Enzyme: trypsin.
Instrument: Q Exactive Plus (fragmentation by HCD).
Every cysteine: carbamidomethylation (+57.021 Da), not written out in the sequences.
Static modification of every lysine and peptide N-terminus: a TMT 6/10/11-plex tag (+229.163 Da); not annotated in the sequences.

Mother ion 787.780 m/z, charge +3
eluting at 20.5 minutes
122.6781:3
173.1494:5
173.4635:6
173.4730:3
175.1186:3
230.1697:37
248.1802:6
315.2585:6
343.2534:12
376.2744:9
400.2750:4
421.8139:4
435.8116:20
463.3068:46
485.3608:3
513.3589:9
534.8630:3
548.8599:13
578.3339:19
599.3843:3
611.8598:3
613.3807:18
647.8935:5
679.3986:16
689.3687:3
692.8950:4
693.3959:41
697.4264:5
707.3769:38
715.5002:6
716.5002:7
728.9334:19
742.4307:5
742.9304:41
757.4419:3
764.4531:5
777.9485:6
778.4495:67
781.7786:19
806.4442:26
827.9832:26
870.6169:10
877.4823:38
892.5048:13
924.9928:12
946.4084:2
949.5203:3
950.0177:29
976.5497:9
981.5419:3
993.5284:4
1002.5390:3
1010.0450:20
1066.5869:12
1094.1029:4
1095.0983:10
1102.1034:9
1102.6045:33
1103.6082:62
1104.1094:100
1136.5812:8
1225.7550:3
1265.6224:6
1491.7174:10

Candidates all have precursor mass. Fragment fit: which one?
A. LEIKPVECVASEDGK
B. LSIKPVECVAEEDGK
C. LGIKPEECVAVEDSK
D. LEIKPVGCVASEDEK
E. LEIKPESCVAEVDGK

The peptide is LGIKPEECVAVEDSK (C).

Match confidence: 0.99
Interpreted peaks:
376.27  y1+
463.31  y2+
578.33  y3+
707.38  y4+
806.44  y5+
877.48  y6+
976.55  y7+
1136.58  y8+
1265.62  y9+
1491.72  y11+
924.99  y12++
981.54  y13++
1010.05  y14++
343.25  b1+
400.28  b2+
513.36  b3+
870.62  b4+
435.81  b4++
548.86  b6++
1225.76  b7+
613.38  b7++
693.40  b8++
742.93  b9++
778.45  b10++
827.98  b11++
892.50  b12++
950.02  b13++
993.53  b14++
689.37  y4-H2O+
315.26  a1+
485.36  a3+
781.78  prec-H2O+++
230.17  whole tag